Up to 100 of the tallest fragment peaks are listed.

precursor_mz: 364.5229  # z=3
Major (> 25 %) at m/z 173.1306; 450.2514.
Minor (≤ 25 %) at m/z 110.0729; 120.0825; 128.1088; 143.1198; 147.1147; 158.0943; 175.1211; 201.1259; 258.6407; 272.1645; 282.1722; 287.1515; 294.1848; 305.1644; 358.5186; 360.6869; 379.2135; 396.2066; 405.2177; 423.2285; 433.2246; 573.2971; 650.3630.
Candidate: QTAAFGHFGR, probability 90%
Elemental formula: C49H70N16O13 | Bond coverage: 6 of 9 | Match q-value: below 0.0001 | Measured neutral mass: 1090.547 Da | Order not shown by the fragments: Q1-A3, F8-G9
Assigned peaks: 110.07 -> Imm-H | 120.08 -> Imm-F | 158.09 -> y(1)-NH3 | 175.12 -> y(1) | 258.64 -> y(4)^2+ | 287.15 -> y(5)^2+ | 358.52 -> precursor-H2O^3+ | 360.69 -> y(6)^2+ | 379.21 -> y(3) | 396.21 -> y(7)^2+ | 573.30 -> y(5)

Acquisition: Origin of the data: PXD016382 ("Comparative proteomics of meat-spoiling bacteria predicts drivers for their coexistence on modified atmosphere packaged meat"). The sample was digested using trypsin. The instrument was Q Exactive HF-X, and the fragmentation method was HCD.